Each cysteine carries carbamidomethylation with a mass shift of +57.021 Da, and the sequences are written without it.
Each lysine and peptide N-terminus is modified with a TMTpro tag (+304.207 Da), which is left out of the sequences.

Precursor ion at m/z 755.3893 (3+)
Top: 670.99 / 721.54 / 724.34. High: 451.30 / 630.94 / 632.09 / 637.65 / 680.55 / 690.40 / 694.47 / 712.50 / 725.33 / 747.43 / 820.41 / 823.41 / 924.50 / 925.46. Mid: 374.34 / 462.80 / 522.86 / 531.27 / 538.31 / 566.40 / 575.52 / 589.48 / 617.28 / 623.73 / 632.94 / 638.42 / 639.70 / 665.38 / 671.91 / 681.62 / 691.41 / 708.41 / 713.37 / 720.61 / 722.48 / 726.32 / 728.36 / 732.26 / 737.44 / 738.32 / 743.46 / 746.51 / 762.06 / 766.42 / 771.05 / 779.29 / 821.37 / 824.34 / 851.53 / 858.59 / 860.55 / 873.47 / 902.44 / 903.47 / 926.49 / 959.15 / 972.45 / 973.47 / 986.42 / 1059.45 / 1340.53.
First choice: FNVTGTPEQYVPYSTTR - 0.90
Formula: C96[13C]7H155N23[15N]2O32 | Calculated monoisotopic mass: 2263.1446 Da | Bonds covered: 6 of 16 | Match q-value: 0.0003 | From protein: NADH dehydrogenase [ubiquinone] 1 alpha subcomplex subunit 12 (NDUFA12, Q9UI09) | Position in protein: 115-131 | Species: Homo sapiens | Neutral mass: 2263.146 Da | Order not shown by the fragments: F1-N2, G5-T6, P7-Q9, Y10-V11, P12-R17
Interpreted peaks: 538.31: a_2 | 566.40: b_2 | 630.94: b_9-H2O++ | 665.38: b_3 | 670.99: y_11++ | 712.50: b_10-H2O++ or y_12-H2O++ | 721.54: b_10++ or y_12++ | 724.34: y_6 | 725.33: y_6 13C | 762.06: b_11-H2O++ | 766.42: b_4 | 771.05: b_11++ | 823.41: y_7 or b_5 | 924.50: b_6 | 925.46: b_6 13C | 986.42: y_8 | 1340.53: y_11

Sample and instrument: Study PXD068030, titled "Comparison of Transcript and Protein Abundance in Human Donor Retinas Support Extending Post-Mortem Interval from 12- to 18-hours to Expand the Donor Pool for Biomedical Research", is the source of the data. Material from Homo sapiens was analysed. Experimental condition: material: retina (macular punch inferior to fovea); mixed in multiplex: post-mortem interval 12 h and 18 h, 7 donors; fraction: high pH fraction 25% acetonitrile. Peptides were generated by digestion with trypsin. Setup: Orbitrap Eclipse, CID. Low-resolution MS/MS; allow 0.5 m/z on fragment masses.